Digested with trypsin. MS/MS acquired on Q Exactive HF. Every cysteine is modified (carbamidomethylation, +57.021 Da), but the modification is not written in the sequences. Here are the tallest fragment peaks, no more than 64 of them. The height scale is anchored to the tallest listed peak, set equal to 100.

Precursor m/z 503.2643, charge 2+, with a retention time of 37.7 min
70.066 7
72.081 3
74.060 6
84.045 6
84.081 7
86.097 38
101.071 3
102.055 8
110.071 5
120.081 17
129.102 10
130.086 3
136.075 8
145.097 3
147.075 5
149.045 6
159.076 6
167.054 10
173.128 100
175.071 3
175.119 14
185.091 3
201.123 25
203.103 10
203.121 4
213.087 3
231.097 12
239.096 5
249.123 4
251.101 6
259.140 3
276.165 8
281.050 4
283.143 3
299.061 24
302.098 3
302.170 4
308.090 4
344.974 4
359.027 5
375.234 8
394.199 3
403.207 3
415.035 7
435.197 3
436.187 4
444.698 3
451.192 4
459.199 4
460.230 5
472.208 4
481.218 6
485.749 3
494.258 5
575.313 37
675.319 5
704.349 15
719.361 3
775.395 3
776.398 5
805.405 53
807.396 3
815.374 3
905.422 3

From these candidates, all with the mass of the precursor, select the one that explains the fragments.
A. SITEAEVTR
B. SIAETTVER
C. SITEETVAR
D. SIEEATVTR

Selected: A, SITEAEVTR. b and y ions matched: 9 for A, 4 for B, 7 for C and 7 for D.

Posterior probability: 0.99
Peak annotations: 173.128 is a2, 805.405 is y7, 86.097 is immonium L/I, 575.313 is y5, 201.123 is b2, 704.349 is y6, 175.119 is y1, 231.097 is internal TE, 203.103 is internal TE-CO, 375.234 is y3, 276.165 is y2, 102.055 is immonium E, 84.045 is immonium E-H2O, 74.060 is immonium T, 494.258 is parent-H2O++, 302.170 is b3, 72.081 is immonium V, 394.199 is y7-H2O++, 259.140 is y2-NH3, 403.207 is y7++, 213.087 is internal TE-H2O